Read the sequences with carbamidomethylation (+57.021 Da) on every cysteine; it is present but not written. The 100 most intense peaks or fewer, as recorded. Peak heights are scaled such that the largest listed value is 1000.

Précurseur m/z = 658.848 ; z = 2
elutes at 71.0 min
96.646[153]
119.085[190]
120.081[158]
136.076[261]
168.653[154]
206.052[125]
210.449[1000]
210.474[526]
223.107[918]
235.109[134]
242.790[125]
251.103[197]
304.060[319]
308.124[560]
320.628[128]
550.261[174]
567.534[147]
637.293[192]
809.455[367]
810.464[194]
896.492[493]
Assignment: SYGLSPYAFAIK
Posterior probability: 90%
Other candidates: -
Modifications: none; Theoretical neutral mass: 1315.6812 Da; Share of listed intensity explained: 50%; Bond coverage: 4 of 11; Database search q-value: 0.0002; Species: Toxoplasma gondii
Annotated peaks:
120.081 → imm. F
136.076 → imm. Y
223.107 → a2
235.109 → internal YA
251.103 → b2
308.124 → b3
809.455 → y7
810.464 → y7 iso1
896.492 → y8

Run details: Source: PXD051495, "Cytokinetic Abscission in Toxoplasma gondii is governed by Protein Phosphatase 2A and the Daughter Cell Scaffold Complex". Taxonomy: Toxoplasma gondii. Cleaved with trypsin. Mass spectrometer: Q Exactive HF.